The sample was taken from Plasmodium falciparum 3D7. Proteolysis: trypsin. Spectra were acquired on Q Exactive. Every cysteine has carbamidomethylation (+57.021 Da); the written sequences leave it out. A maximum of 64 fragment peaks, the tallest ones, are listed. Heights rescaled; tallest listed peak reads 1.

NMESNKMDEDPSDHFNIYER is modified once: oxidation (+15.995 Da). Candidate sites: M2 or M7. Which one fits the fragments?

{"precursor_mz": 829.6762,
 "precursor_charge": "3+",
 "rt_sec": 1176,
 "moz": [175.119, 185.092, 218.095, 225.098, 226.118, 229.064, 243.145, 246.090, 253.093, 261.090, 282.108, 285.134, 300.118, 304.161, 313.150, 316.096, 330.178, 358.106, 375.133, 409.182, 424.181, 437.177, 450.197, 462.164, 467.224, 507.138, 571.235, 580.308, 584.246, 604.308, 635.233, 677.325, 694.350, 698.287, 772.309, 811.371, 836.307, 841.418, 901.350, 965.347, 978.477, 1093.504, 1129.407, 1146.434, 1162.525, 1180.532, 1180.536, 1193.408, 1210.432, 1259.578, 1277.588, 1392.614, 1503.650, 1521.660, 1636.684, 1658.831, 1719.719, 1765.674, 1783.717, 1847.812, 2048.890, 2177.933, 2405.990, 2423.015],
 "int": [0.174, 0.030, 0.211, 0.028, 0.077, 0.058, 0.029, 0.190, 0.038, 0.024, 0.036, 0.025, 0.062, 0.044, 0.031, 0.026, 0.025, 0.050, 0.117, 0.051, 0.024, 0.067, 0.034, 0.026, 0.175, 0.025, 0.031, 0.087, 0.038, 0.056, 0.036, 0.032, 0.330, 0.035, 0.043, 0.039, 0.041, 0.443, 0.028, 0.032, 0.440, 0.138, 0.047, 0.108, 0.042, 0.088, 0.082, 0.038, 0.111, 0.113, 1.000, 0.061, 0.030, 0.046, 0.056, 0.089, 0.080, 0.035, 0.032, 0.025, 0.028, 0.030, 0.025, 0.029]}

The modified site is M7, giving NMESNKM[+15.9949]DEDPSDHFNIYER. Looking at b2 at 246.090, b3 at 375.133 and y14 at 1783.717, the match is with M7, not with M2.

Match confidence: very high, 99%
Peak annotations:
175.119,y1
304.161,y2
467.224,y3
580.308,y4
694.350,y5
841.418,y6
978.477,y7
1093.504,y8
1180.536,y9
1277.588,y10
1392.614,y11
1521.660,y12
1636.684,y13
1783.717,y14
246.090,b2
375.133,b3
462.164,b4
1210.432,b10
450.197,y3-NH3
677.325,y5-NH3
1162.525,y9-H2O
1259.578,y10-H2O
1503.650,y12-H2O
1719.719,y14-CH4SO
1847.812,y15-CH4SO
2048.890,y17-CH4SO
2177.933,y18-CH4SO
229.064,b2-NH3
358.106,b3-NH3
1146.434,b10-CH4SO
1193.408,b10-NH3
218.095,a2
185.092,internal-PS
225.098,internal-DH-CO
243.145,internal-NK
253.093,internal-DH
261.090,internal-ME
282.108,internal-DPS-H2O
285.134,internal-HF
300.118,internal-DPS
330.178,internal-SNK
437.177,internal-PSDH
507.138,internal-M[+15.9949]DED
584.246,internal-PSDHF
698.287,internal-PSDHFN